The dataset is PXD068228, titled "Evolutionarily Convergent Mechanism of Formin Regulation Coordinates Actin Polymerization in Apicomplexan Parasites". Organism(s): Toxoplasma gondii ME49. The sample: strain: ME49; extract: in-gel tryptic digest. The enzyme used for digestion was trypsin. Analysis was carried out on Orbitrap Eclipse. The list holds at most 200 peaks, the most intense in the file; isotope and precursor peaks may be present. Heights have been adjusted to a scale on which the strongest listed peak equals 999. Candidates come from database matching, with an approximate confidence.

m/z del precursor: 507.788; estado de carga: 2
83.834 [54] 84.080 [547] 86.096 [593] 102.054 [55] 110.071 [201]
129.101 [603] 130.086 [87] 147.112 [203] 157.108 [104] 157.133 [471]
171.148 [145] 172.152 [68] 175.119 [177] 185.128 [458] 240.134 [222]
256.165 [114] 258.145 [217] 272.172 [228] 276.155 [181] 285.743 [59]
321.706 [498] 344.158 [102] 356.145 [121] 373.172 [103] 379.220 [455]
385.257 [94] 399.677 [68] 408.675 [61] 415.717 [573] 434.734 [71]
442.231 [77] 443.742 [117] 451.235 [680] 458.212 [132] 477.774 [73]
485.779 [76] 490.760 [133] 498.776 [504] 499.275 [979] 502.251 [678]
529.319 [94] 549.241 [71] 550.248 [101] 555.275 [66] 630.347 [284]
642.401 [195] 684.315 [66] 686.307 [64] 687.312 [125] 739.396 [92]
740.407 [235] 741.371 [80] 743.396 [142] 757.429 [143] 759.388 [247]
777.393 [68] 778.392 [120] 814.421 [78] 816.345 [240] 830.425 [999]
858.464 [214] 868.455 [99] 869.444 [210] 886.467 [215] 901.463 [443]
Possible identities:
1) KEDLTRPR [99%]
Theoretical neutral mass: 1013.5618 Da
Intensity explained: 42%
From protein: Corepressor complex CRC230 (CRC230, S8EVD3)
Residues: 1325-1332
Observed mass: 1013.561 Da
Fragment assignments:
mz,ion
499.275,p-17(2+)
86.096,Imm-L/I
84.080,Imm-K-17
498.776,p-18(2+)
321.706,y5(2+)
379.220,y6(2+)
740.407,y6-17
272.172,y2
240.134,b2-18
258.145,b2
886.467,y7
869.444,y7-17
642.401,y5
175.119,y1
757.429,y6
743.396,b6
356.145,b3-17
443.742,y7(2+)
157.108,y1-18
373.172,b3
868.455,y7-18
529.319,y4
434.734,y7-18(2+)
102.054,Imm-E
Likely interfering peptide: LAAEKPEEK [z=2] - y1 147.112, b2 185.128, b3 256.165, y2 276.155, y4 502.251, y5 630.347, b7 739.396, y6 759.388, y7 830.425, y8 901.463